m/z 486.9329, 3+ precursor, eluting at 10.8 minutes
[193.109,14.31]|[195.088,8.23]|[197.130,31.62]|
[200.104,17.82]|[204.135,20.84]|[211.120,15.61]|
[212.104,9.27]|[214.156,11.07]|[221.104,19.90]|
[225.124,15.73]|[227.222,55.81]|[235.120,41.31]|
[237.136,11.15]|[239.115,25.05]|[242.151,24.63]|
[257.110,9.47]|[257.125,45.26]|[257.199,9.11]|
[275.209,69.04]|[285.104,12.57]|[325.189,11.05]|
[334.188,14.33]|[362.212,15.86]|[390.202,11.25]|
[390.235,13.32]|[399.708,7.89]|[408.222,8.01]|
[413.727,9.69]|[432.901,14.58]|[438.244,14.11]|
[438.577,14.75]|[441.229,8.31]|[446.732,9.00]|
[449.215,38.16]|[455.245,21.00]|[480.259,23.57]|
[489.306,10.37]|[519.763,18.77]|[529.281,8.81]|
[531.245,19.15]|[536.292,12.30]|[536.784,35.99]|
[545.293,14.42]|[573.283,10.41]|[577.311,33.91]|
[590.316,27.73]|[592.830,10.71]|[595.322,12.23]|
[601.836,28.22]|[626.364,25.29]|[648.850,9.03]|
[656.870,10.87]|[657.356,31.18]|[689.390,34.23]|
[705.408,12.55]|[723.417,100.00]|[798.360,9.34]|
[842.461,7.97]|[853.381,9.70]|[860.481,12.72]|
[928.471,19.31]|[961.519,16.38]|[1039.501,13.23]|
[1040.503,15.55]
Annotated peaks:
- 275.209: y2
- 390.235: y3
- 489.306: y4
- 626.364: y5
- 723.417: y6
- 362.212: y6++
- 860.481: y7
- 961.519: y8
- 545.293: y9++
- 601.836: y10++
- 257.125: b3
- 257.199: y2-H2O
- 705.408: y6-H2O
- 842.461: y7-H2O
- 536.292: y9-H2O++
- 536.784: y9-NH3++
- 592.830: y10-H2O++
- 656.870: y11-H2O++
- 657.356: y11-NH3++
- 239.115: b3-H2O
- 480.259: b5-H2O
- 200.104: internal AQ
- 214.156: internal QL-CO
- 235.120: internal HP
- 237.136: internal HV
- 242.151: internal QL
- 334.188: internal PHV
- 449.215: internal PHVD
- 577.311: internal PHVDK
Rank 1: GAQLQTHPHVDKK
P(correct): 0.99
Modifications: none
Elemental formula: C63H103N21O19
Calculated monoisotopic mass: 1457.7739 Da
Precursor error: +2.0 ppm
Source protein: Coatomer subunit delta (arcn1b, Q7ZU89)

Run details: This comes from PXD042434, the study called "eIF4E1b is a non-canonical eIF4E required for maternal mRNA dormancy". The biological material was derived from Danio rerio. The enzyme used for digestion was trypsin. The peptide ions were fragmented by HCD.